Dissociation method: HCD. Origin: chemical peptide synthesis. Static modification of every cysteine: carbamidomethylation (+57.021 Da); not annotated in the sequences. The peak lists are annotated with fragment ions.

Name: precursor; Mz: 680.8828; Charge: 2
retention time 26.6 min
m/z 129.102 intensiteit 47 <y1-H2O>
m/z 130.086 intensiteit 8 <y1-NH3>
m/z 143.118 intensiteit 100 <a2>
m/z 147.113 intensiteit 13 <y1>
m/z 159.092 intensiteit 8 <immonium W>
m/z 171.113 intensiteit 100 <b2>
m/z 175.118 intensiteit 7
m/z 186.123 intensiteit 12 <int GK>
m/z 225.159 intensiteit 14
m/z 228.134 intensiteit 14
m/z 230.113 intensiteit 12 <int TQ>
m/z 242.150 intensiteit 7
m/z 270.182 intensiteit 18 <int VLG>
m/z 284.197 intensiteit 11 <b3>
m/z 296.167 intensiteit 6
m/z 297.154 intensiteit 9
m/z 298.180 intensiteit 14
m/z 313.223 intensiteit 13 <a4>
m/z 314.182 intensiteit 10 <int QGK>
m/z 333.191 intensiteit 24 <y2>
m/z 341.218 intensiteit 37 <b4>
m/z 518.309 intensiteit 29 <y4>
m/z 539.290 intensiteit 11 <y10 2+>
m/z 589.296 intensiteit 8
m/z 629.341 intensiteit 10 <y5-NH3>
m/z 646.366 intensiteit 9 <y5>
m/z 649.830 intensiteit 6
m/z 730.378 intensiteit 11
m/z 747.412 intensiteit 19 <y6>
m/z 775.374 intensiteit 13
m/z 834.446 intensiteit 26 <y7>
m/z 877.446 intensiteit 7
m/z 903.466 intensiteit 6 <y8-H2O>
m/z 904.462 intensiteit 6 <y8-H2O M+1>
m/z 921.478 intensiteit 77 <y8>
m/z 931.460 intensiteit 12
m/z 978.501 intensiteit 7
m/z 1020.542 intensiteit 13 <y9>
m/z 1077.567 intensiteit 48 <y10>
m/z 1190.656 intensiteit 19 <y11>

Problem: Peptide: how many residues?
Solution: The peptide is 13 residues long.

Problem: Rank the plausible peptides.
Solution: AVLGVSSTQGKWK
Confidence: 99%
Other possibilities: nothing close

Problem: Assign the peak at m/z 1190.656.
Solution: m/z 1190.656 is assigned as y11, that is, the last 11 residues (LGVSSTQGKWK), charge 1+.

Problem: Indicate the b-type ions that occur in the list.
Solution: b2, b3 and b4.

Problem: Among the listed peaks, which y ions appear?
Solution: y1, y2, y4, y5, y6, y7, y8, y9, y10 and y11.